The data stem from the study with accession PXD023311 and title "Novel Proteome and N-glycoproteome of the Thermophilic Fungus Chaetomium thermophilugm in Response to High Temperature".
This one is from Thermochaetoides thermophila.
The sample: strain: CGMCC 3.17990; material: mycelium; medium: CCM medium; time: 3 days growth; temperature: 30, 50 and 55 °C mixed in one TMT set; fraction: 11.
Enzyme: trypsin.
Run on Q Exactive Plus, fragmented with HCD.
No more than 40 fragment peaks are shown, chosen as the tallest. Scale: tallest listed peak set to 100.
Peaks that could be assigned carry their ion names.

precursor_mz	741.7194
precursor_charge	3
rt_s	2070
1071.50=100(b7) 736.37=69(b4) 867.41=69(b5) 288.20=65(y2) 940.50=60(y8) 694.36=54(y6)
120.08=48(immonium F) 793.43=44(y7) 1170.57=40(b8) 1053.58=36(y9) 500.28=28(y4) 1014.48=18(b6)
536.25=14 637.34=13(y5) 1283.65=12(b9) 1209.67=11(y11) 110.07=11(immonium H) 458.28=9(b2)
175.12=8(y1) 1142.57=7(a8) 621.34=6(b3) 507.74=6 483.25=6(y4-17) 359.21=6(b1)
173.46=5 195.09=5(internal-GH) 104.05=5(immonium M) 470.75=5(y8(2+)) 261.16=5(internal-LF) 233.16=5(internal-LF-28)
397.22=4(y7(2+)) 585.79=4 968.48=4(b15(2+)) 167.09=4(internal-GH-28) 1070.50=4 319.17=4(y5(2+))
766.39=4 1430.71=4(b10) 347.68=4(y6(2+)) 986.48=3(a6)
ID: [TMT6plex]-EVYDMFGVLFVGHPDLR, probability 0.99
PTMs: a TMT 6/10/11-plex tag on the N-terminus; Formula: C101[13C]4H156N23[15N]O27S; Theoretical neutral mass: 2222.1397 Da; Explained intensity: 95%; Protein: NADH-ubiquinone oxidoreductase 30.4 kDa subunit-like protein (CTHT_0043400, G0S8U1); Precursor neutral mass: 2222.136 Da; Order not shown by the fragments: P14-D15